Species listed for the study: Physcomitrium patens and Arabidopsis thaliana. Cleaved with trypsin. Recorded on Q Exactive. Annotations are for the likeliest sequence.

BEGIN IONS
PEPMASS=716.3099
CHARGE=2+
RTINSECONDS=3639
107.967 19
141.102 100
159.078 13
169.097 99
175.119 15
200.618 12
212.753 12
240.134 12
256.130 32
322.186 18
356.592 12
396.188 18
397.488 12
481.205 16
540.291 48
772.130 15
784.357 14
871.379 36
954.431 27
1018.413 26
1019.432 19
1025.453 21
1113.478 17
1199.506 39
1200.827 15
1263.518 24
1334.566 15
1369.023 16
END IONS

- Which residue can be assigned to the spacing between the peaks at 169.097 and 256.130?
  The gap amounts to 87.033; the matching residue is serine (S) at residue mass 87.032.

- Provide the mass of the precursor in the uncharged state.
  1430.605 Da, i.e. (m/z − 1.00728) × 2.

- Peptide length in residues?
  The peptide is 13 residues long.

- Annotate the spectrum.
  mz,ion
141.102,a2
159.078,int AS
169.097,b2
175.119,y1
256.130,b3
322.186,y2
396.188,b5-H2O
481.205,int DFAF
540.291,y4
784.357,y6
871.379,y7
954.431,y8-CH4SO
1018.413,y8
1263.518,y11
1334.566,y12

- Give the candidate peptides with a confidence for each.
  PASSAM(ox)SEDFAFR (firm)

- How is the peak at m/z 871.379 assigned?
  The signal at m/z 871.379 corresponds to y7, namely the last 7 residues (SEDFAFR), charge 1+.

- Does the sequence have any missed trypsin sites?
  Zero missed sites.